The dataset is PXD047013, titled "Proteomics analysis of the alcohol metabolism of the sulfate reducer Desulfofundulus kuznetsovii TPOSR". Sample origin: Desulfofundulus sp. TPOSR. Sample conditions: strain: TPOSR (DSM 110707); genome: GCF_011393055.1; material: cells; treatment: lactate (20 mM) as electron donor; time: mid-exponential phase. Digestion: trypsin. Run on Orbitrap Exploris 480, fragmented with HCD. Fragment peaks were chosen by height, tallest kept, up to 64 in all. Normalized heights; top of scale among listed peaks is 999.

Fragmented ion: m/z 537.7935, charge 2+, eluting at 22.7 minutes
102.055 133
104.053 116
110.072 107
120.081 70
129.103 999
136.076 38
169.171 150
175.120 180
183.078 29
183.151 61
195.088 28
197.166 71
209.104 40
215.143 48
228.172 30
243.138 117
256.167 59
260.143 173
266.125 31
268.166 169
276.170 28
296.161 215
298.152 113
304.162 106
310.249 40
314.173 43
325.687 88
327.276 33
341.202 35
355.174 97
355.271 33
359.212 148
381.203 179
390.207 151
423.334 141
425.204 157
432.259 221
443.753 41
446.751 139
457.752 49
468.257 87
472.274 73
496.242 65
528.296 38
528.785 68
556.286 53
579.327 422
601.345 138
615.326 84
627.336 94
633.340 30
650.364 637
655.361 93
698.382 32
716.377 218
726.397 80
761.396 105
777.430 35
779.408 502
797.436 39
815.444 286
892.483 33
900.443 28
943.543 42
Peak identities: 298.152 = y3, 355.174 = y4, 468.257 = y5, 615.326 = y6, 716.377 = y7, 815.444 = y8, 943.543 = y9, 472.274 = y9++, 260.143 = b2, 359.212 = b3, 777.430 = b7, 457.752 = b8++, 797.436 = y8-H2O, 341.202 = b3-H2O, 528.785 = p-H2O++, 266.125 = int(GHA), 104.053 = Imm-M, 110.072 = Imm-H, 120.081 = Imm-F
Candidates:
1. MKVTFLGHAA (confident, 99%)
Theoretical neutral mass: 1073.5692 Da
Intensity explained: 23%
Protein: UPF0173 metal-dependent hydrolase SAMN02745219_00930 (SAMN02745219_00930, A0A1M6DIU6)
Observed mass: 1073.572 Da